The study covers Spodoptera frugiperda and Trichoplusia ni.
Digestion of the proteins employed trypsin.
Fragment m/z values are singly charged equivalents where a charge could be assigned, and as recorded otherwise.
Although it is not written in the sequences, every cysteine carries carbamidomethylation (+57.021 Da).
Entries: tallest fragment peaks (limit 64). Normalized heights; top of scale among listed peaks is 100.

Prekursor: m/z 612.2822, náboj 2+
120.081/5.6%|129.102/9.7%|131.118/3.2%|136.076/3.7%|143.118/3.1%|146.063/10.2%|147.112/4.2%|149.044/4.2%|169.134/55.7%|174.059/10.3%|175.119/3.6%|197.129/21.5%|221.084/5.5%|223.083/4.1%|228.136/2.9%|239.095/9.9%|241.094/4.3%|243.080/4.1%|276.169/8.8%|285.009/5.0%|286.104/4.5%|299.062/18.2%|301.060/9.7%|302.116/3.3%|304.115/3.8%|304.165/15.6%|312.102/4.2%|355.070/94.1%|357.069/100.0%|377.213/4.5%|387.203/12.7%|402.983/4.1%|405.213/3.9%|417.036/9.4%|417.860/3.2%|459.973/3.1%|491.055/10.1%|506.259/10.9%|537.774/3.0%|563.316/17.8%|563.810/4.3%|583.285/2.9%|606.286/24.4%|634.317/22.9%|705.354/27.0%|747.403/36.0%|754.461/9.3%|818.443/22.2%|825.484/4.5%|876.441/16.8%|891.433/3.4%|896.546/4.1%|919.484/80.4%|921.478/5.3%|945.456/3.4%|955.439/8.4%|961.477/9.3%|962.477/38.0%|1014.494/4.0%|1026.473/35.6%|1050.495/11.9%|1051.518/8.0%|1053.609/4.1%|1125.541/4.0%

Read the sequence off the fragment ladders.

The neutral mass is 1222.550 Da for the 2+ precursor at m/z 612.2822.

y ions: C-terminus first, starting mass water plus a proton (19.018):
y1 175.119: +156.101 = R
y2 276.169: +101.050 = T
y3 377.213: +101.044 = T
y4 506.259: +129.046 = E
y5 634.317: +128.058 = Q
y6 747.403: +113.086 = L/I
y7 876.441: +129.038 = E
y9 1050.495: +174.054 = a mass that would fit S + S
How far from the last y ion to MH+? 173.06 = M with the terminal +42.01

That gives (+42.01)-M[gap 174.054]ELQETTR; these steps do not settle the rest. L = Leu or Ile.

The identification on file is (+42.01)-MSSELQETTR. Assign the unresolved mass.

174.054 = SS (calculated 174.064)
Its calculated mass is 1222.550 Da, and the precursor gives 1222.550.

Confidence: confident, 99%
Marked peaks: {"175.12": "y1", "276.17": "y2", "377.21": "y3", "506.26": "y4", "634.32": "y5", "747.40": "y6", "876.44": "y7", "1050.50": "y9", "174.06": "b1", "945.46": "y8-18", "243.08": "b2-18", "146.06": "a1"}